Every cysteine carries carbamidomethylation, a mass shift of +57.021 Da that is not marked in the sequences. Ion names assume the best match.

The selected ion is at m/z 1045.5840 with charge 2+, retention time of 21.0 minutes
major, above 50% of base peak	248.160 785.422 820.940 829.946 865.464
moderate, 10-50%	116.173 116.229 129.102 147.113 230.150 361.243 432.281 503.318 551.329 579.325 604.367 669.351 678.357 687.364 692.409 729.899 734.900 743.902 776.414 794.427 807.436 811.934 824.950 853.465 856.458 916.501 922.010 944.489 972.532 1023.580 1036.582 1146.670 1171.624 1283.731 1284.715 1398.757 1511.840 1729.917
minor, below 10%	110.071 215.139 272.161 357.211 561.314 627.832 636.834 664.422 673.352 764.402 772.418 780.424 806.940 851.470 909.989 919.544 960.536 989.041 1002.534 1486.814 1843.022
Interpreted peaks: 110.071 is imm(H); 129.102 is y1-H2O; 147.113 is y1; 215.139 is TI internal; 230.150 is y2-H2O; 248.160 is y2; 272.161 is b3; 357.211 is LTAA internal; 361.243 is y3; 432.281 is y4; 503.318 is y5; 551.329 is a6; 561.314 is b6-H2O; 579.325 is b6; 604.367 is y6; 627.832 is b12-H2O^2+; 636.834 is b12^2+; 678.357 is b13-H2O^2+; 687.364 is b13^2+; 692.409 is b7; 734.900 is b14-H2O^2+; 743.902 is b14^2+; 785.422 is b15-H2O^2+; 794.427 is b15^2+; 807.436 is b8; 820.940 is b16-H2O^2+; 824.950 is y15^2+; 829.946 is b16^2+; 853.465 is y16^2+; 856.458 is b17-H2O^2+; 865.464 is b17^2+; 916.501 is a9; 919.544 is y9; 922.010 is b18^2+; 944.489 is b9; 960.536 is y18^2+; 972.532 is b19^2+; 989.041 is y19^2+; 1036.582 is p-H2O^2+; 1146.670 is y11; 1171.624 is b11; 1283.731 is y12; 1398.757 is y13; 1486.814 is b14; 1511.840 is y14; 1729.917 is b17; 1843.022 is b18
Rank 1: IGTIGHIDHGK(ac)TTLTAAITK (prob. 99%)
Formula: C92H156N26O29; Theoretical neutral mass: 2089.1532 Da; Bonds covered: 18 of 19; Protein match: Elongation factor Tu-1 (tuf1, P40174); Protein positions: 15-34; Organism: Streptomyces coelicolor; Neutral mass: 2089.153 Da; Peptide ends: one end was not made by the enzyme; Order not fixed by the main ion series: G10-K11

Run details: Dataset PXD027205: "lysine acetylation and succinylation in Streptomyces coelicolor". Sample from Streptomyces coelicolor. The sample: strain: M145; material: mycelium cells; medium: TSB with 50 mM glucose; time: log phase, 2 days. Protein digestion was performed with trypsin. The spectra come from Q Exactive HF-X, and fragmentation was by HCD.